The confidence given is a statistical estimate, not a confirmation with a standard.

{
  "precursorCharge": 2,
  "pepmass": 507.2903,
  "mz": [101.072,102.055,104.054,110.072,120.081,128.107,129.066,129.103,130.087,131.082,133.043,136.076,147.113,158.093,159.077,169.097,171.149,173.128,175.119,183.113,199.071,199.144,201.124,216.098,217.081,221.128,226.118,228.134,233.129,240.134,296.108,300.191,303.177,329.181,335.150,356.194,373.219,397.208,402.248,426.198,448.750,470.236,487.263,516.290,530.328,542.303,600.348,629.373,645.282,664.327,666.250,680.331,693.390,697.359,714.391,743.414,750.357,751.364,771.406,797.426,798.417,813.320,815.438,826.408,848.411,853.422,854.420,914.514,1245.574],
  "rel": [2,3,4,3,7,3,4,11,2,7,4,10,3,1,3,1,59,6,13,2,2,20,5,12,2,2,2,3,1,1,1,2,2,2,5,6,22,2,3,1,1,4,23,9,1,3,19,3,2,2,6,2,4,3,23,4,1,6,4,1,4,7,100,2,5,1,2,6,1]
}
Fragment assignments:
y1 +R: 175.119
y3 +PT: 373.219
y4 +N: 487.263
y5 +I: 600.348
y6 +N: 714.391
y7 +T: 815.438
y8 +V: 914.514
b2 +VV: 199.144
b3 +T: 300.191
y1-NH3: 158.093
y3-NH3: 356.194
y4-NH3: 470.236
y6-NH3: 697.359
y7-H2O: 797.426
y7-NH3: 798.417
y8-H2O(2+): 448.750
b4-NH3: 397.208
a2: 171.149
int(VT-CO): 173.128
int(VT-H2O): 183.113
int(VT): 201.124
int(TN): 216.098
int(NI): 228.134
int(TNI): 329.181
Peptide candidates:
- VVTNINPTR | 99%
PTMs: none
Elemental formula: C43H76N14O14
Precursor error: -0.5 ppm
Intensity explained: 68%
From protein: Post-transcriptional regulator MKT1 (MKT1, Q587E3)
Position in protein: 211-219
Taxon: Trypanosoma brucei

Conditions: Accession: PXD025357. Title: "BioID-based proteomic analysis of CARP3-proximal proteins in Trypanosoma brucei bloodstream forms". The biological material was derived from Trypanosoma brucei. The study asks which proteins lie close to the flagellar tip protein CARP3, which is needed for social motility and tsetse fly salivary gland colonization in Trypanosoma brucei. Sample details: material: cells; time: bloodstream form. The peptides result from digestion with trypsin. MS instrument: Q Exactive. Fragment m/z values are singly charged equivalents where a charge could be assigned, and as recorded otherwise.